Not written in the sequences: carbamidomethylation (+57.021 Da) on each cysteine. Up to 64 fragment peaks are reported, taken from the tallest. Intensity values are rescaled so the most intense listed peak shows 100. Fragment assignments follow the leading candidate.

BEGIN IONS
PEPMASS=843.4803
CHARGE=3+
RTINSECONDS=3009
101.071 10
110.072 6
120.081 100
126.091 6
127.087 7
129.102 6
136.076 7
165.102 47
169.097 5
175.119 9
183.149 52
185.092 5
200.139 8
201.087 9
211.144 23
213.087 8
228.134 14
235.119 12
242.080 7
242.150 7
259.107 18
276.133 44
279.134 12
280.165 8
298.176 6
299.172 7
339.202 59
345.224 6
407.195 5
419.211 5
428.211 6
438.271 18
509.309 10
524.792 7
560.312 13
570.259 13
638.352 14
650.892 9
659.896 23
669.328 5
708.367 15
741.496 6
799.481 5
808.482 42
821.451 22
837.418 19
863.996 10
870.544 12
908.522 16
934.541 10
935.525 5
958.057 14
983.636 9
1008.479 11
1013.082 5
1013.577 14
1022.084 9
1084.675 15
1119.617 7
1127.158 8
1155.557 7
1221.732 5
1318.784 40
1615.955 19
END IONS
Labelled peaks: 101.071 imm. Q; 110.072 imm. H; 120.081 imm. F; 126.091 imm. K(ac)-17; 175.119 y1; 183.149 int. PI-28; 185.092 int. PS; 200.139 int. QV-28; 201.087 int. AE; 211.144 int. PI; 228.134 int. QV; 235.119 int. PH; 242.150 int. IQ; 259.107 b2-17; 276.133 b2; 280.165 int. PSL-18; 298.176 int. PSL; 299.172 int. QVA; 339.202 int. QPI; 345.224 y3; 428.211 int. QVAE; 438.271 int. PIQV; 509.309 int. PIQVA; 638.352 int. PIQVAE; 650.892 y11-18^2; 659.896 y11^2; 741.496 y6; 799.481 y14-18^2; 808.482 y14^2; 863.996 y15-18^2; 870.544 y7; 908.522 y16^2; 958.057 y17^2; 1013.082 y18-18^2; 1013.577 y18-17^2; 1022.084 y18^2; 1084.675 y9; 1127.158 y20^2; 1221.732 y10; 1318.784 y11; 1615.955 y14
Ranking:
- FQPIQVAEPSLPHTIEILK[Acetyl]GLR, probability 0.99
Mods: acetylation on K19
Precursor error: +1.1 ppm
Bonds covered: 12 of 21
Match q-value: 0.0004
Order not shown by the fragments: F1-Q2, P3-I4, A7-E8, P9-L11, T14-I15, I17-K19, G20-L21

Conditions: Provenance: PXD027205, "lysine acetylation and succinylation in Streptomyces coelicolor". organism=Streptomyces coelicolor. Sample conditions: strain: M145; material: mycelium cells; medium: TSB with 50 mM glucose; time: log phase, 2 days. For digestion, trypsin was used. The instrument was Q Exactive HF-X, and the fragmentation method was HCD.